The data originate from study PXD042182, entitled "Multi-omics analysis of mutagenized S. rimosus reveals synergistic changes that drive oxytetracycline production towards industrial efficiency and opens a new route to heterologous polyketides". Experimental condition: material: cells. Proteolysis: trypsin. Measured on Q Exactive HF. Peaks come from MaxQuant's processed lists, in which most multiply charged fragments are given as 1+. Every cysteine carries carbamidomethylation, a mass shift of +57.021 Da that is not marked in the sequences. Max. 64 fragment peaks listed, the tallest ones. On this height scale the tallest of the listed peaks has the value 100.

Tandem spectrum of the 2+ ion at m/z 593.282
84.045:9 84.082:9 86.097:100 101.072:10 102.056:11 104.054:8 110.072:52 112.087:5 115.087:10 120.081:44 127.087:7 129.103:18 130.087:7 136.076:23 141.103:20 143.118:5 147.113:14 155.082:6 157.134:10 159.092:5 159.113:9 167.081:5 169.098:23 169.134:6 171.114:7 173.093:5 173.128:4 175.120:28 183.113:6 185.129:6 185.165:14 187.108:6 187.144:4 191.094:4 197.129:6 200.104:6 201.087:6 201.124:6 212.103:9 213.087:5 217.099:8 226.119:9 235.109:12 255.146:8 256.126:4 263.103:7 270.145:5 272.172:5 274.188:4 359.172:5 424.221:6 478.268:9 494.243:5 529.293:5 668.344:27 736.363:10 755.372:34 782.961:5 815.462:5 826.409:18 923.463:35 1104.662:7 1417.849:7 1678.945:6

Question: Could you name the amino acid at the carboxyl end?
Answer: K, that is, lysine.

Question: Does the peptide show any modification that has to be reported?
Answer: No, nothing to report.

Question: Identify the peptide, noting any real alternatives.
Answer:
#1 FDPASPFGGYK	99%

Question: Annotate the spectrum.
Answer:
* 84.082 = immonium K-NH3
* 120.081 = immonium F
* 129.103 = y1-H2O
* 130.087 = y1-NH3
* 136.076 = immonium Y
* 147.113 = y1
* 235.109 = a2
* 263.103 = b2
* 359.172 = internal PFGG
* 424.221 = y4
* 668.344 = y6
* 755.372 = y7
* 826.409 = y8
* 923.463 = y9

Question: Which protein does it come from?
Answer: Aldehyde dehydrogenase AldA (aldA, A0ABY3YZF7), residues 447 to 457.

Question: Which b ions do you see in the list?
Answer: b2.

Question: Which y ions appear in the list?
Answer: y1, y4, y6, y7, y8 and y9.

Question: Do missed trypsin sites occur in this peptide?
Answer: There are none.